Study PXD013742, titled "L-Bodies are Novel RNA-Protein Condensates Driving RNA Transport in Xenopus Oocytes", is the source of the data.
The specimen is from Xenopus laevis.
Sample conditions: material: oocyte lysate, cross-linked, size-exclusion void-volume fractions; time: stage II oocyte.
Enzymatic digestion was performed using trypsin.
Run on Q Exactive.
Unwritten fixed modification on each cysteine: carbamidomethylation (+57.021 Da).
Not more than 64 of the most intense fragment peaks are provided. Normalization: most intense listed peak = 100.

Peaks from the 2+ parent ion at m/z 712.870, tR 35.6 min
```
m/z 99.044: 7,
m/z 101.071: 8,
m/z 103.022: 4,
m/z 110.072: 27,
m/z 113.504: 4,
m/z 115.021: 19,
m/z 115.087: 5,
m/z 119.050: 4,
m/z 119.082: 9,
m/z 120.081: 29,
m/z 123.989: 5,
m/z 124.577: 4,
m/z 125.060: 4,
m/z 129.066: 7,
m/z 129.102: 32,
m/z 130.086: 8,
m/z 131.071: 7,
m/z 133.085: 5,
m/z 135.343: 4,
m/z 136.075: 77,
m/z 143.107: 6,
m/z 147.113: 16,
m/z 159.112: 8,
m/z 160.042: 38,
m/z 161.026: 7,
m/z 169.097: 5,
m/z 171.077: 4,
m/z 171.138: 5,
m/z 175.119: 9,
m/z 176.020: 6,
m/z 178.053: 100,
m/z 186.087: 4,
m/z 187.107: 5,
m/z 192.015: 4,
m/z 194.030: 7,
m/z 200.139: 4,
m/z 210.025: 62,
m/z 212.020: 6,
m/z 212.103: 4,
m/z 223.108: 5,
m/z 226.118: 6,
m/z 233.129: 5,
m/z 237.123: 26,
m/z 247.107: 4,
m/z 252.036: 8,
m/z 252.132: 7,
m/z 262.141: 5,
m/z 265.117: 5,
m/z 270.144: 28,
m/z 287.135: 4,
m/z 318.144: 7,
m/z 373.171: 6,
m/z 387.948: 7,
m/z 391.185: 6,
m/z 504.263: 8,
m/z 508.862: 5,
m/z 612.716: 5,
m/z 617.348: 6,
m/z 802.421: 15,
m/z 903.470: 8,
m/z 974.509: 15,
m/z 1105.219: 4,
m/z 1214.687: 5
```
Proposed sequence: VSTYATGQILEDK
Estimated confidence: 99%
Other candidates: n/a
Calculated mass: 1423.7195 Da | Share of listed intensity explained: 34% | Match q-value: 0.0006 | Order taken from the database: V1-S2, T3-Y4, G7-Q8
Peaks accounted for:
```
m/z 99.044: 7 "unassigned",
m/z 101.071: 8 "Q immonium",
m/z 103.022: 4 "unassigned",
m/z 110.072: 27 "unassigned",
m/z 113.504: 4 "unassigned",
m/z 115.021: 19 "unassigned",
m/z 115.087: 5 "unassigned",
m/z 119.050: 4 "unassigned",
m/z 119.082: 9 "unassigned",
m/z 120.081: 29 "unassigned",
m/z 123.989: 5 "unassigned",
m/z 124.577: 4 "unassigned",
m/z 125.060: 4 "unassigned",
m/z 129.066: 7 "unassigned",
m/z 129.102: 32 "y1-H2O",
m/z 130.086: 8 "y1-NH3",
m/z 131.071: 7 "unassigned",
m/z 133.085: 5 "unassigned",
m/z 135.343: 4 "unassigned",
m/z 136.075: 77 "Y immonium",
m/z 143.107: 6 "unassigned",
m/z 147.113: 16 "y1",
m/z 159.112: 8 "a2",
m/z 160.042: 38 "unassigned",
m/z 161.026: 7 "unassigned",
m/z 169.097: 5 "b2-H2O",
m/z 171.077: 4 "unassigned",
m/z 171.138: 5 "unassigned",
m/z 175.119: 9 "unassigned",
m/z 176.020: 6 "unassigned",
m/z 178.053: 100 "unassigned",
m/z 186.087: 4 "unassigned",
m/z 187.107: 5 "b2",
m/z 192.015: 4 "unassigned",
m/z 194.030: 7 "unassigned",
m/z 200.139: 4 "unassigned",
m/z 210.025: 62 "unassigned",
m/z 212.020: 6 "unassigned",
m/z 212.103: 4 "unassigned",
m/z 223.108: 5 "unassigned",
m/z 226.118: 6 "unassigned",
m/z 233.129: 5 "unassigned",
m/z 237.123: 26 "unassigned",
m/z 247.107: 4 "unassigned",
m/z 252.036: 8 "unassigned",
m/z 252.132: 7 "unassigned",
m/z 262.141: 5 "y2",
m/z 265.117: 5 "unassigned",
m/z 270.144: 28 "b3-H2O",
m/z 287.135: 4 "internal-TGQ",
m/z 318.144: 7 "unassigned",
m/z 373.171: 6 "y3-H2O",
m/z 387.948: 7 "unassigned",
m/z 391.185: 6 "y3",
m/z 504.263: 8 "y4",
m/z 508.862: 5 "unassigned",
m/z 612.716: 5 "unassigned",
m/z 617.348: 6 "y5",
m/z 802.421: 15 "y7",
m/z 903.470: 8 "y8",
m/z 974.509: 15 "y9",
m/z 1105.219: 4 "unassigned",
m/z 1214.687: 5 "unassigned"
```